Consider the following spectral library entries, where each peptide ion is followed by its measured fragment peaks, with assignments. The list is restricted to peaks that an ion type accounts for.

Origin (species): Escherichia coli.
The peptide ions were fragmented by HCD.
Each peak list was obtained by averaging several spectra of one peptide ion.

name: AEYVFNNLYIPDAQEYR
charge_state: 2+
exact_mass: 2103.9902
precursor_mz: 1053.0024
peaks:
  175.119: 91  # y1
  201.087: 117  # b2
  284.125: 54  # int. PDA
  338.183: 112  # y2
  342.180: 50  # int. NNL
  364.150: 267  # b3
  435.223: 48  # a4
  463.221: 78  # b4
  666.323: 330  # y5
  667.318: 82  # y5 13C
  821.354: 67  # b7-NH3
  878.400: 999  # y7
  934.430: 58  # b8-NH3
  951.457: 64  # b8
  991.482: 316  # y8
  1154.552: 537  # y9
  1267.632: 133  # y10
  1381.682: 143  # y11
  1495.731: 180  # y12
  1642.783: 197  # y13
Probability: 99%